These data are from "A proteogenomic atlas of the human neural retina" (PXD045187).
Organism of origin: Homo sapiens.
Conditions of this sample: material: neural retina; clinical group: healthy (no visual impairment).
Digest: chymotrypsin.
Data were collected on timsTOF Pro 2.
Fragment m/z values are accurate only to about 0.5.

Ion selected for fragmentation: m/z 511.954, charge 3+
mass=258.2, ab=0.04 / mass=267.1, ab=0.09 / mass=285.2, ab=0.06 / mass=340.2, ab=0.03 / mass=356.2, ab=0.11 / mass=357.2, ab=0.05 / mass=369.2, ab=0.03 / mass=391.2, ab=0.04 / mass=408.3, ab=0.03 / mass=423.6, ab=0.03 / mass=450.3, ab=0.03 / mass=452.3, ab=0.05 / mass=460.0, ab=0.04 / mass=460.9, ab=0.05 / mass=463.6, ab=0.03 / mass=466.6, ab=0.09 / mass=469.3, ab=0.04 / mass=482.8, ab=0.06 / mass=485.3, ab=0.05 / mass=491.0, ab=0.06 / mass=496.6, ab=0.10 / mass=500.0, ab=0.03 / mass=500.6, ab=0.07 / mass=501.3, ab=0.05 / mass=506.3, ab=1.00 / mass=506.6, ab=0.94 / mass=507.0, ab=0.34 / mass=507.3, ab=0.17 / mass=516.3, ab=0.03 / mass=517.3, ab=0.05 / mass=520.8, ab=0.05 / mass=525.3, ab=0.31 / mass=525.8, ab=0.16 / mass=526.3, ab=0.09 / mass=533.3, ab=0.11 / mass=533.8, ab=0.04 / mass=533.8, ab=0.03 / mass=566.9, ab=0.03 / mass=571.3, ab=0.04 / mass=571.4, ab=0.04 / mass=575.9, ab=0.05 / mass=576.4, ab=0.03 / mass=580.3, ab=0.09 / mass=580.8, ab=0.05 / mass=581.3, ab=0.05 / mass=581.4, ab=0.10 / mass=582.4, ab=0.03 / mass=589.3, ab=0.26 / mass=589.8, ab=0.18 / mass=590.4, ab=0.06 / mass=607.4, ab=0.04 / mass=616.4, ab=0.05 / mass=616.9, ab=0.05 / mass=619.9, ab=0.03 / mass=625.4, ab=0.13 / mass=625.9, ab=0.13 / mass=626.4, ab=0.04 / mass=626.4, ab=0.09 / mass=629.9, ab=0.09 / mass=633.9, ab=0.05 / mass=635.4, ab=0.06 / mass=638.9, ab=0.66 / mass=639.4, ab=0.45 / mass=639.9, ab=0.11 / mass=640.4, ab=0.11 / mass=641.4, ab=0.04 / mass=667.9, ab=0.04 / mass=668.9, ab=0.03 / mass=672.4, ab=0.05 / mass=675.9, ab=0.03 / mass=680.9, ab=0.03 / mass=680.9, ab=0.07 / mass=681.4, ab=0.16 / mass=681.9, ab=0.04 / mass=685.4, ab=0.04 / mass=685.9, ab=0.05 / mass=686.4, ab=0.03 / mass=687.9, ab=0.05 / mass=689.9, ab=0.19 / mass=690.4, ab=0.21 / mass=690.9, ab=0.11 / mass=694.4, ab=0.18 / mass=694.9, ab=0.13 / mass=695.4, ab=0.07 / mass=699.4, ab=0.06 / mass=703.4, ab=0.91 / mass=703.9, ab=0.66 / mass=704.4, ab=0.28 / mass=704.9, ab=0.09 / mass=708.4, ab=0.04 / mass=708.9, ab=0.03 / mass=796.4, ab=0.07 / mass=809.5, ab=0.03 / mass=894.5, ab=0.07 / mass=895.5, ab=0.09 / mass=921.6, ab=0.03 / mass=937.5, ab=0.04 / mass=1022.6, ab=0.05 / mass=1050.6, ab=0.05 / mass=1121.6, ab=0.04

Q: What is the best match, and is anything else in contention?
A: {"KEVQPRAQKIAEH": 0.99}

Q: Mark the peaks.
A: 285.2 = y2, 356.2 = y3, 796.4 = y7, 525.3 = y9^2+, 589.3 = y10^2+, 638.9 = y11^2+, 703.4 = y12^2+, 258.2 = b2, 485.3 = b4, 809.5 = b7, 937.5 = b8, 533.3 = b9^2+, 625.4 = b11^2+, 689.9 = b12^2+, 267.1 = y2-H2O, 629.9 = y11-H2O^2+, 694.4 = y12-H2O^2+, 580.3 = y5-NH3 or y10-H2O^2+, 506.3 = precursor-H2O^3+